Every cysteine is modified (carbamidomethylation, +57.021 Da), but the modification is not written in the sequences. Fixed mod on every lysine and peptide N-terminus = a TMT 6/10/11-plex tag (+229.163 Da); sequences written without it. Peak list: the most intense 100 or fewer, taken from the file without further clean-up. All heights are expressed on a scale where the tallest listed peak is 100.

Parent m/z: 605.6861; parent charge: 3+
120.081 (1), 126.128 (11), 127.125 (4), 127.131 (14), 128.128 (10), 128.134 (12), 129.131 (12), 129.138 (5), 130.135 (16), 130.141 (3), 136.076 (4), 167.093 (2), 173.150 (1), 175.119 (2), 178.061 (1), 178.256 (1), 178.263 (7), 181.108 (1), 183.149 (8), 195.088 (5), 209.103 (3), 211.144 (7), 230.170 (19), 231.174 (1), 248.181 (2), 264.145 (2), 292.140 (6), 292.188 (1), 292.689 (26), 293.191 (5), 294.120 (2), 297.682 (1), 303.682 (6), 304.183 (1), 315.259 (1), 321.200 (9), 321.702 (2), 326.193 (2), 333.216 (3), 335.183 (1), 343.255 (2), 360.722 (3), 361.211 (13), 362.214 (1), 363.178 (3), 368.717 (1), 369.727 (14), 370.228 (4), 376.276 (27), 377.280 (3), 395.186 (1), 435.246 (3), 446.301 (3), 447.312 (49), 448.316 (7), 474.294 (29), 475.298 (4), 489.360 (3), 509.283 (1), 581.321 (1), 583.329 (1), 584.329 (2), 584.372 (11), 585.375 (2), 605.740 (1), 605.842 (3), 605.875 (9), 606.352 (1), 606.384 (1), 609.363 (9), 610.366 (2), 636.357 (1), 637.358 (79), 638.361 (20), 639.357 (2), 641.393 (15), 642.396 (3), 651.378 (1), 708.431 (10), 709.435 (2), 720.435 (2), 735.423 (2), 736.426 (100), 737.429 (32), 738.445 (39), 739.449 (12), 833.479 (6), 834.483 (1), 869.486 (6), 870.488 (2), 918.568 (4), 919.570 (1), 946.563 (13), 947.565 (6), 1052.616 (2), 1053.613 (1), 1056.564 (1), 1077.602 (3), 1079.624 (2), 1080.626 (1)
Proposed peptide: MLYVPIMPGHAK, confident, 99%
Modifications: only the fixed ones
Error: +0.7 ppm
Bond coverage: 11 of 11
Order not shown by the fragments: none
Fragment ions: 736.43 (b4); 637.36 (b3); 447.31 (y2); 738.45 (y5); 737.43 (b4 isotope); 474.29 (b2); 376.28 (y1); 292.69 (y3²⁺); 638.36 (b3 isotope); 230.17 (whole tag); 130.14 (reporter); 641.39 (y4); 127.13 (reporter); 369.73 (y5²⁺); 946.56 (b6); 361.21 (b1); 129.13 (reporter); 739.45 (y5 isotope); 128.13 (reporter); 126.13 (reporter); 584.37 (y3); 708.43 (a4); 128.13 (reporter); 321.20 (y4²⁺); 609.36 (a3); 183.15 (int PI-CO); 448.32 (y2 isotope); 211.14 (int PI); 292.14 (int PGH); 869.49 (y6); 833.48 (b5); 947.57 (b6 isotope); 293.19 (y3²⁺ isotope); 129.14 (reporter); 195.09 (int GH); 136.08 (Imm-Y); 370.23 (y5²⁺ isotope); 127.13 (reporter); 918.57 (a6); 475.30 (b2 isotope); 435.25 (y6²⁺); 446.30 (a2); 642.40 (y4 isotope); 363.18 (int PGHA); 333.22 (a1); 130.14 (reporter); 377.28 (y1 isotope); 1077.60 (b7); 209.10 (int HA); 709.44 (a4 isotope); 167.09 (int GH-CO); 585.38 (y3 isotope); 321.70 (y4²⁺ isotope); 610.37 (a3 isotope); 1079.62 (y8); 870.49 (y6 isotope); 834.48 (b5 isotope); 362.21 (b1 isotope); 919.57 (a6 isotope); 181.11 (int HA-CO); 1080.63 (y8 isotope); 231.17 (whole tag isotope)

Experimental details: Material from Cricetulus griseus was analysed. The sample: tmt channels: CHO-K1-IgG cells, CHL-YN-IgG cells, lung tissue (triplicates); fraction: 23. enzyme=trypsin. Mass spectrometer Orbitrap Fusion Lumos, fragmentation HCD.